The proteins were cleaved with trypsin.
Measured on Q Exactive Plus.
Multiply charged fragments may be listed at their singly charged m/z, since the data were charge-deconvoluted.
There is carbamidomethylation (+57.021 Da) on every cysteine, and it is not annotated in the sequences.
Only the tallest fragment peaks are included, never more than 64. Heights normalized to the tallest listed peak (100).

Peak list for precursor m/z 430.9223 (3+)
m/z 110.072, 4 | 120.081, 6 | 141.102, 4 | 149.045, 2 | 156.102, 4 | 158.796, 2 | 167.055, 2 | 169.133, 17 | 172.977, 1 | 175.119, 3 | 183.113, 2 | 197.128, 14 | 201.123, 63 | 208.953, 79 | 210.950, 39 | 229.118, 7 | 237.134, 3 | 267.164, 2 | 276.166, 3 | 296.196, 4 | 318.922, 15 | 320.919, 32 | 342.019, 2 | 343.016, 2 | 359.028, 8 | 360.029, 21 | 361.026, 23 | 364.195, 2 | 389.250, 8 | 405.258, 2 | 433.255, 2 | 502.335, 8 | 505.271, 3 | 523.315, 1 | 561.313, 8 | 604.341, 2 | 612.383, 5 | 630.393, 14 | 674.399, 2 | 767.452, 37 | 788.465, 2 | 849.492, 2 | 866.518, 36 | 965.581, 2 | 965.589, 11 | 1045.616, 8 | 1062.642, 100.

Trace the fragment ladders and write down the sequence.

The neutral mass is 1289.745 Da for the 3+ precursor at m/z 430.9223.

From a start of water plus a proton (19.018), the y ions read from the C-terminal end:
y1 175.119: +156.101 = R
y2 276.166: +101.047 = T
y3 389.250: +113.084 = L/I
y4 502.335: +113.085 = L/I
y5 630.393: +128.058 = Q
y6 767.452: +137.059 = H
y7 866.518: +99.066 = V
y8 965.589: +99.071 = V
y9 1062.642: +97.053 = P
Mass difference, last y ion to MH+: 228.11 = a gap (could be D + L/I, or E + V, or M + P, in either order)

Sequence with mass gaps: [228.11 Da]PVVHQLLTR. I and L are not distinguished.

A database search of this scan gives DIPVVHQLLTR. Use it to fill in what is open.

DI accounts for the 228.11 gap (calc. 228.111).
The peptide's calculated mass is 1289.746 Da.

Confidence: very strong
Fragment assignments:
mz,ion
110.072,imm H
169.133,int PV-CO
175.119,y1
197.128,int PV
201.123,a2
229.118,b2
237.134,int VH
276.166,y2
296.196,int PVV
389.250,y3
433.255,int PVVH
502.335,y4
523.315,y9-NH3++
561.313,int PVVHQ
612.383,y5-H2O
630.393,y5
674.399,int PVVHQL
767.452,y6
849.492,y7-NH3
866.518,y7
965.589,y8
1045.616,y9-NH3
1062.642,y9